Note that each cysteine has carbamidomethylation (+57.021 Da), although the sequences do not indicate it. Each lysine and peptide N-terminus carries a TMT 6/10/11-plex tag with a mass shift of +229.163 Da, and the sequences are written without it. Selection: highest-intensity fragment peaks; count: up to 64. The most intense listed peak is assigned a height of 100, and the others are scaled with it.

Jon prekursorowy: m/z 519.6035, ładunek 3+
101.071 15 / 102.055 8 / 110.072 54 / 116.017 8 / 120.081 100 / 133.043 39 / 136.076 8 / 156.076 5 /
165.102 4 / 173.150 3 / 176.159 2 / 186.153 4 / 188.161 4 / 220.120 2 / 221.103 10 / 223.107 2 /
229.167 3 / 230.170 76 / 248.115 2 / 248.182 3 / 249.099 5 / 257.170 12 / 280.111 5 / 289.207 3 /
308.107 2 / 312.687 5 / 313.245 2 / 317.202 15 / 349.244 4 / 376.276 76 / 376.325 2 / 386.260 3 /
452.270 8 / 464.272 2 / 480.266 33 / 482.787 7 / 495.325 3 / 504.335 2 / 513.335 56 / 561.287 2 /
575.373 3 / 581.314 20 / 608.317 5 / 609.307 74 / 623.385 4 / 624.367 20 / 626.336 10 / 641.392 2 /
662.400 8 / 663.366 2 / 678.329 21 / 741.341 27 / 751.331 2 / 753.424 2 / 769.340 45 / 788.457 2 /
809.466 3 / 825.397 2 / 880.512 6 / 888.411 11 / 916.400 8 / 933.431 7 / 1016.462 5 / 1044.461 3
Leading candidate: SYECFQHK
Match confidence: 0.99
Modified residues: only the fixed ones | Error: +1.8 ppm | Explained intensity: 83% | Protein's organism: Homo sapiens
Marked peaks: {"y1": 376.28, "y2": 513.34, "y2(2+)": 257.17, "y3": 641.39, "y4": 788.46, "b1": 317.20, "b2": 480.27, "b3": 609.31, "b4": 769.34, "b5": 916.40, "b6": 1044.46, "y2-18": 495.33, "y3-18": 623.39, "y3-17": 624.37, "y3-17(2+)": 312.69, "b4-18": 751.33, "a1": 289.21, "a2": 452.27, "a3": 581.31, "a4": 741.34, "a5": 888.41, "internal-CF-28": 280.11, "internal-CF": 308.11, "imm. Q": 101.07, "imm. E": 102.06, "imm. H": 110.07, "imm. F": 120.08, "imm. C(cam)": 133.04, "imm. Y": 136.08, "tag ion": 230.17}

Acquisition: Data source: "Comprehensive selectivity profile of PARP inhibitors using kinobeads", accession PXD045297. Sample species: Homo sapiens. Protein digestion was performed with trypsin.